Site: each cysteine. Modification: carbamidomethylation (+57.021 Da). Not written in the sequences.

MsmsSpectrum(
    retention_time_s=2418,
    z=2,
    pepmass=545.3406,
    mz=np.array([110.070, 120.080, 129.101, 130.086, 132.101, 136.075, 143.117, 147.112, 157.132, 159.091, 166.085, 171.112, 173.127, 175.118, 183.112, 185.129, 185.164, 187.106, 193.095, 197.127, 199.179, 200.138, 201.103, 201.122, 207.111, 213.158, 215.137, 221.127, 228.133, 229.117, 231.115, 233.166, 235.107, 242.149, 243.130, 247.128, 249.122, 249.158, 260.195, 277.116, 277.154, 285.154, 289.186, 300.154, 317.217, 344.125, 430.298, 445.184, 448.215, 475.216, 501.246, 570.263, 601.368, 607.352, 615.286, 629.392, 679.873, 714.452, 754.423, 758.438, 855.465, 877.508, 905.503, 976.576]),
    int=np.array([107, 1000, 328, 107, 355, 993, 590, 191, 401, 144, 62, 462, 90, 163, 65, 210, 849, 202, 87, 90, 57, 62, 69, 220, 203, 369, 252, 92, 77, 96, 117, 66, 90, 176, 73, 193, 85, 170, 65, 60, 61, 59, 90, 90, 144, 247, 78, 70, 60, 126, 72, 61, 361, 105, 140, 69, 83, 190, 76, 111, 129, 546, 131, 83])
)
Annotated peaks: {"y1": 147.112, "y2": 260.195, "y3": 317.217, "y4": 430.298, "y6": 601.368, "y7": 714.452, "y8": 877.508, "y9": 976.576, "b2": 213.158, "y1-H2O": 129.101, "y1-NH3": 130.086, "a2": 185.164, "internal LGN": 285.154, "internal YLGN": 448.215, "immonium Y": 136.075}
Match: IVYLGNIGLK [near certain, 99%]
Mods: none | Formula: C52H88N12O13 | Calculated mass: 1088.6594 Da | Precursor error: +6.7 ppm | Share of listed intensity explained: 36% | Bonds covered: 8 of 9 | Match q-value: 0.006 | Precursor neutral mass: 1088.667 Da | Residues whose order the peaks leave open: G5-N6

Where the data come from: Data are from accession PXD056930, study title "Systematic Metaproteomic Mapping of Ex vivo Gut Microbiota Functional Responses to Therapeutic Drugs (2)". Sample details: organism: human gut metagenome; material: feces (ex vivo cultured gut microbiota). The sample was digested using trypsin. MS/MS on Orbitrap Exploris 480, fragmentation by HCD.